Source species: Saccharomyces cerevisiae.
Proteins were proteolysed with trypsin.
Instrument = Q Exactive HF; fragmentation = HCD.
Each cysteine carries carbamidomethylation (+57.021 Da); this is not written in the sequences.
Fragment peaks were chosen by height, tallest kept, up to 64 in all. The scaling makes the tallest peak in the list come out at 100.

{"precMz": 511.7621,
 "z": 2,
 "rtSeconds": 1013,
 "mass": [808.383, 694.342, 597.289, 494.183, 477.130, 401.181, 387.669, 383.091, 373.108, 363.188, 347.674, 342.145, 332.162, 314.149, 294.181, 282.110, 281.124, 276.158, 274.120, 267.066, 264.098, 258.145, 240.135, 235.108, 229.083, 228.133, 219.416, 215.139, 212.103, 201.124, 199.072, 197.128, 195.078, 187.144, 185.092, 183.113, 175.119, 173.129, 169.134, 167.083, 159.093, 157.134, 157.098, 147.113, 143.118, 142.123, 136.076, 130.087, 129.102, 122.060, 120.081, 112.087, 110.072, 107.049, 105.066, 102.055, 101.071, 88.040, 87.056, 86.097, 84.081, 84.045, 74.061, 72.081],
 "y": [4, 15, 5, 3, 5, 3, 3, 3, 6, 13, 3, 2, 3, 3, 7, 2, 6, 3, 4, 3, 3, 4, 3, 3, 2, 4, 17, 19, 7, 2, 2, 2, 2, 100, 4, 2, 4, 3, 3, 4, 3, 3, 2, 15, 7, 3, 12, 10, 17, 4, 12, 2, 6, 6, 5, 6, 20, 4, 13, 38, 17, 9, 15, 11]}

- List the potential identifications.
  TLNPSFSEK [confident, 99%]

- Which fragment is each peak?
  m/z 147.113: y1 +K
m/z 276.158: y2 +E
m/z 363.188: y3 +S
m/z 597.289: y5 +SF
m/z 694.342: y6 +P
m/z 347.674: y6^2
m/z 808.383: y7 +N
m/z 215.139: b2 +TL
m/z 129.102: y1-H2O
m/z 130.087: y1-NH3
m/z 258.145: y2-H2O
m/z 197.128: b2-H2O
m/z 74.061: a1
m/z 187.144: a2
m/z 157.098: int. PS-CO
m/z 167.083: int. PS-H2O
m/z 185.092: int. PS
m/z 212.103: int. NP
m/z 228.133: int. LN
m/z 235.108: int. SF
m/z 314.149: int. PSF-H2O
m/z 332.162: int. PSF
m/z 84.045: imm. E-H2O
m/z 84.081: imm. K-NH3
m/z 86.097: imm. L/I
m/z 87.056: imm. N
m/z 102.055: imm. E
m/z 120.081: imm. F

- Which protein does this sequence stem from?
  Mitochondrial import receptor subunit TOM40 (TOM40, P23644), residues 182 to 190.

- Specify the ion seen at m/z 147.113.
  m/z: 147.113 | Ion: y1 | Description: the last residue (K), charge 1+